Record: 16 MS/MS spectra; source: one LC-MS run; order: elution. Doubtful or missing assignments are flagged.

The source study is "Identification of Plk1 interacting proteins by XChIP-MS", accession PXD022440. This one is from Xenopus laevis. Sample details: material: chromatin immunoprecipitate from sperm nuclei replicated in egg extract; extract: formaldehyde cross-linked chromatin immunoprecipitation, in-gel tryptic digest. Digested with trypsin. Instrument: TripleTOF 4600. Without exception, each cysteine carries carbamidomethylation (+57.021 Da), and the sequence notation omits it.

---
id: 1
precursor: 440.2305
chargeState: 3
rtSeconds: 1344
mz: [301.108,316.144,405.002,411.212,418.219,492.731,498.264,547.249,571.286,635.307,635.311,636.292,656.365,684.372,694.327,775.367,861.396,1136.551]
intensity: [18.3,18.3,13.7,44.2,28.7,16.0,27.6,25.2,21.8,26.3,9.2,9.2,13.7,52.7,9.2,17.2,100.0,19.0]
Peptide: VREEGIHYSTK (confidence 80%)
Neutral mass: 1317.670 Da
Peak annotations:
* 498.26 = y4
* 635.31 = y5
* 571.29 = b5
* 684.37 = b6
* 411.21 = b7 2+

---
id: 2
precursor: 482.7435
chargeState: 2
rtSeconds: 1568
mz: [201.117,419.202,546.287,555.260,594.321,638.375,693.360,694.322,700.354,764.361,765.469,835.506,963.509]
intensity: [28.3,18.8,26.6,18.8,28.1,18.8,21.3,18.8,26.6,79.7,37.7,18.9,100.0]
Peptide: SLAM(ox)EGVNK (confidence 55%)
Neutral mass: 963.472 Da
Peak annotations:
* 546.29 = y5
* 764.36 = y7
* 419.20 = b4

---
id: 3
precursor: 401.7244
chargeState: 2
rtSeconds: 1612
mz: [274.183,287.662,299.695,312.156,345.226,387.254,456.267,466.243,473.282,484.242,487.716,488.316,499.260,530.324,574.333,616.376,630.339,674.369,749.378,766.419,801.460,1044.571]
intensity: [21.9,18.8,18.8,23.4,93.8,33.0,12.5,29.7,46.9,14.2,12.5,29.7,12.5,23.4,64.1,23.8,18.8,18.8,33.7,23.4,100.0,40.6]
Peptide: DITQAVR (confidence 90%)
Backbone bonds with an ion: 4 of 6
Neutral mass: 801.434 Da
Peak annotations:
* 274.18 = y2
* 345.23 = y3
* 473.28 = y4
* 574.33 = y5
* 312.16 = b3-H2O

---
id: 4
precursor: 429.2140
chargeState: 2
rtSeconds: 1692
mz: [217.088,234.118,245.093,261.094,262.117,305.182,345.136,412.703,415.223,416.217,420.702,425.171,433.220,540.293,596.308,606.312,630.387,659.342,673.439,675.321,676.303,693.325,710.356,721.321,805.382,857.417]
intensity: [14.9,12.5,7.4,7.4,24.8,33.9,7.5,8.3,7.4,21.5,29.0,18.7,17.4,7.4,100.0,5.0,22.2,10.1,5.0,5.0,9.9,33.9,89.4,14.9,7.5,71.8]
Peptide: FNYQGTK (confidence 55%)
Neutral mass: 856.413 Da
Peak annotations:
* 305.18 = y3
* 596.31 = y5
* 710.36 = y6
* 262.12 = b2
* 415.22 = y4-H2O
* 416.22 = y4-NH3
* 693.33 = y6-NH3
* 245.09 = b2-NH3
* 420.70 = parent-NH3 2+
* 857.42 = parent

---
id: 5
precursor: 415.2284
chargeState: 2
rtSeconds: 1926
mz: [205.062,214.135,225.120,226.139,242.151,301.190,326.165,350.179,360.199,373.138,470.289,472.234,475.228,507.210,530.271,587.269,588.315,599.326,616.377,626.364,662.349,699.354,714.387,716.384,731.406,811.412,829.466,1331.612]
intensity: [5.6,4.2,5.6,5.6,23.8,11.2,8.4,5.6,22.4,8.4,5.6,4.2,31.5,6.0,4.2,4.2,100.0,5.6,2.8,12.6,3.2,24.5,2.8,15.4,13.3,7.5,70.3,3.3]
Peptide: no confident match
Neutral mass: 828.442 Da

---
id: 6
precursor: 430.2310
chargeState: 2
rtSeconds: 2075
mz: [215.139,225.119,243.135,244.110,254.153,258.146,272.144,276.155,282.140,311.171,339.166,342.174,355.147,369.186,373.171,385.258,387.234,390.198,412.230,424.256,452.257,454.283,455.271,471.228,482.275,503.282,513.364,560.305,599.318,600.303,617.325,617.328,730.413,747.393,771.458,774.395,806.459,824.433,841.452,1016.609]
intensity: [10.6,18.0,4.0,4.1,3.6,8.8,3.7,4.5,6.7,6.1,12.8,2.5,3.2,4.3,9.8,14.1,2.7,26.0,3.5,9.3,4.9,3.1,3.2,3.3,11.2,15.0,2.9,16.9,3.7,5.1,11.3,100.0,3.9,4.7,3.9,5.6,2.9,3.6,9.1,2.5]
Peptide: ELGGLNEK (confidence 98%)
Backbone bonds with an ion: 6 of 7
Protein: Translocator protein (tspo.L, Q8AVD5)
Neutral mass: 858.447 Da
Peak annotations:
* 276.16 = y2
* 390.20 = y3
* 503.28 = y4
* 560.31 = y5
* 617.33 = y6
* 730.41 = y7
* 243.14 = b2
* 258.15 = y2-H2O
* 373.17 = y3-NH3
* 272.14 = y5-NH3 2+
* 599.32 = y6-H2O
* 600.30 = y6-NH3
* 339.17 = b4-H2O
* 215.14 = a2
* 342.17 = internal GGLN

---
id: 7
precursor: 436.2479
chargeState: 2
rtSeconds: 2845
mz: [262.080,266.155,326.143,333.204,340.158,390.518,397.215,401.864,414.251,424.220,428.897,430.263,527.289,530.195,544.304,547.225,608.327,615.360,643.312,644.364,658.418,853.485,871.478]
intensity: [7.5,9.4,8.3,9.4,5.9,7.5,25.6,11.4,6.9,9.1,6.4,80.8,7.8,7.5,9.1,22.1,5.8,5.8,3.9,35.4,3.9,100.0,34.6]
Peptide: QVDVPSVK (confidence 65%)
Neutral mass: 870.481 Da
Peak annotations:
* 430.26 = y4
* 644.36 = y6
* 424.22 = b4-H2O

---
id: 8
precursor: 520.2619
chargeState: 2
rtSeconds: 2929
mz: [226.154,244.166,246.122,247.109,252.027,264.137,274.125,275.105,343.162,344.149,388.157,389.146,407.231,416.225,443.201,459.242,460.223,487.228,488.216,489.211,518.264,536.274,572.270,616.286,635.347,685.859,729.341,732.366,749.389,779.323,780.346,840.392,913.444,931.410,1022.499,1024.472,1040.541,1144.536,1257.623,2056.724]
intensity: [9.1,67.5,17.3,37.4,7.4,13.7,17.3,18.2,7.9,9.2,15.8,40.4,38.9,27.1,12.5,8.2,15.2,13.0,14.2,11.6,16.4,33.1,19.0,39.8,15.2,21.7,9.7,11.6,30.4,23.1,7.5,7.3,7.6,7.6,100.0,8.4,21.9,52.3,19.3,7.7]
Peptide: no reliable match
Neutral mass: 1038.509 Da

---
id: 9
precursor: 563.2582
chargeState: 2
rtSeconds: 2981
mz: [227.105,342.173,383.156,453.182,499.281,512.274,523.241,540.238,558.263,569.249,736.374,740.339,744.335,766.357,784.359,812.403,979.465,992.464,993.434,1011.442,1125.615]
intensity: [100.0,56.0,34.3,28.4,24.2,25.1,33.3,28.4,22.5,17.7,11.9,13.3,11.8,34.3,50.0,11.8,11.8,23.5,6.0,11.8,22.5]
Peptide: no reliable match
Neutral mass: 1124.502 Da

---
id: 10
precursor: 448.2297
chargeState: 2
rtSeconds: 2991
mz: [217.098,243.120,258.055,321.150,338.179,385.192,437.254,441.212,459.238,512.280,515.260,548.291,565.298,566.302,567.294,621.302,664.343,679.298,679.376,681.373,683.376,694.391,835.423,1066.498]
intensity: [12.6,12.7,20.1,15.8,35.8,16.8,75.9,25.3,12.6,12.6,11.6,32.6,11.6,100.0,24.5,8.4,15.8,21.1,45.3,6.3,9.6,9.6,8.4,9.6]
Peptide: ESLEVYR (confidence 85%)
Backbone bonds with an ion: 4 of 6
Neutral mass: 894.445 Da
Peak annotations:
* 338.18 = y2
* 437.25 = y3
* 566.30 = y4
* 679.38 = y5
* 321.15 = y2-NH3
* 548.29 = y4-H2O

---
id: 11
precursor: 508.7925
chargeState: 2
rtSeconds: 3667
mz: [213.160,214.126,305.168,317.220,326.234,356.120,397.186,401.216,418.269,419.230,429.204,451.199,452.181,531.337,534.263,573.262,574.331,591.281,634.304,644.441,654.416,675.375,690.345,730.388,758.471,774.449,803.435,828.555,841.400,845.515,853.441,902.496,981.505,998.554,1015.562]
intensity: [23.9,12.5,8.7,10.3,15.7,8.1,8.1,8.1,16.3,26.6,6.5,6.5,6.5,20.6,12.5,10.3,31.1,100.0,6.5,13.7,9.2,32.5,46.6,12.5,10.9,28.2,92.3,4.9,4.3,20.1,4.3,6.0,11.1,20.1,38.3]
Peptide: GNSNIITGLK (confidence 90%)
Backbone bonds with an ion: 5 of 9
Neutral mass: 1015.570 Da
Peak annotations:
* 317.22 = y3
* 418.27 = y4
* 644.44 = y6
* 758.47 = y7
* 845.52 = y8
* 356.12 = b4-NH3
* 853.44 = b9-NH3

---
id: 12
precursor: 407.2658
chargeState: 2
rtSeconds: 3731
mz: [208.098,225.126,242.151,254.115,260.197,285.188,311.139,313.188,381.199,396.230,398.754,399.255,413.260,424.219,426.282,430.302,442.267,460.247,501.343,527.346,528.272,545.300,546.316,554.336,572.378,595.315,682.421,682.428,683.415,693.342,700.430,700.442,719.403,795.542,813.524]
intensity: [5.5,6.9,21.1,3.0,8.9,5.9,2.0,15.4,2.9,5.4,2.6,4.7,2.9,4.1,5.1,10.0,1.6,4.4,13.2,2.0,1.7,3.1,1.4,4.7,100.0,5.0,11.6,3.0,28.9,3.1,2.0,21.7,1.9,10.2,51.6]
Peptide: LQAAGLLK (confidence 90%)
Backbone bonds with an ion: 5 of 7
Neutral mass: 812.517 Da
Peak annotations:
* 260.20 = y2
* 430.30 = y4
* 501.34 = y5
* 572.38 = y6
* 700.43 = y7
* 242.15 = b2
* 313.19 = b3
* 554.34 = b6
* 683.42 = y7-NH3
* 225.13 = b2-NH3
* 424.22 = b5-NH3
* 285.19 = a3
* 398.75 = parent-NH3 2+
* 813.52 = parent

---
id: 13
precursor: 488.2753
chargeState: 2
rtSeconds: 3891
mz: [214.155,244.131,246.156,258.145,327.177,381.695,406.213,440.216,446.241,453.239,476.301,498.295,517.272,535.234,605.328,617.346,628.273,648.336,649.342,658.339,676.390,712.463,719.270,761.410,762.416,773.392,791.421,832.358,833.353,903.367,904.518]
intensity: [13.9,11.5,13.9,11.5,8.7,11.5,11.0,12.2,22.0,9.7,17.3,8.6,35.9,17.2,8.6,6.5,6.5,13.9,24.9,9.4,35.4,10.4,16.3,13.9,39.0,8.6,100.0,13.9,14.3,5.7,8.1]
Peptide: unknown
Neutral mass: 974.536 Da

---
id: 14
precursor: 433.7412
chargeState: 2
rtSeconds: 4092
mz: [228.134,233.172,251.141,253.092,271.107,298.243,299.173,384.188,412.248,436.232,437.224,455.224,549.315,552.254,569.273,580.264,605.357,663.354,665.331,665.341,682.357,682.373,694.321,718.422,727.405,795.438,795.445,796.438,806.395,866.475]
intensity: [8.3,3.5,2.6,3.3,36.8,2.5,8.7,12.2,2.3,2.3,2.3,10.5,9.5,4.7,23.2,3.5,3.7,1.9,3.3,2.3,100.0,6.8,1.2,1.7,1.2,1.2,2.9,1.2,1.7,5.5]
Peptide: unknown
Neutral mass: 865.468 Da

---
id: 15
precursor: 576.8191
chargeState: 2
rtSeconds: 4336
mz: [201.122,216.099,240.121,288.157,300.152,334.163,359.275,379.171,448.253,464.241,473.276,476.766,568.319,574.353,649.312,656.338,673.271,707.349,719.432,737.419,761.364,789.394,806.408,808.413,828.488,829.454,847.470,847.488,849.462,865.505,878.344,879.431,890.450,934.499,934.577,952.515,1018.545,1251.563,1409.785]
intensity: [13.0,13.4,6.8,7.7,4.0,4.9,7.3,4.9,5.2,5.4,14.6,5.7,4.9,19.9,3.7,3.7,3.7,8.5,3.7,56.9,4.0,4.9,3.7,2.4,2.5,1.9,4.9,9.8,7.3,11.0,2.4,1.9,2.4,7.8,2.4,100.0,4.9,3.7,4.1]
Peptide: SISQYTGGIVK (confidence 85%)
Backbone bonds with an ion: 4 of 10
Neutral mass: 1151.624 Da
Peak annotations:
* 574.35 = y6
* 737.42 = y7
* 952.52 = y9
* 476.77 = y9 2+
* 201.12 = b2
* 288.16 = b3
* 847.47 = y8-H2O
* 934.50 = y9-H2O
* 216.10 = internal SQ

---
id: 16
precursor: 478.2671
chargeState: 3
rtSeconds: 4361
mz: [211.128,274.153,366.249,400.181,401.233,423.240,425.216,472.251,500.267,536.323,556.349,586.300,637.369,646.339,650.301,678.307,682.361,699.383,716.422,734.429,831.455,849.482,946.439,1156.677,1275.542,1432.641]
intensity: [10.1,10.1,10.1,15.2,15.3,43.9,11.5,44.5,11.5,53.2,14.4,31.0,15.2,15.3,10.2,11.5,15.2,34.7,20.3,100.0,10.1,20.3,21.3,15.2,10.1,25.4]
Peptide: not identified
Neutral mass: 1431.779 Da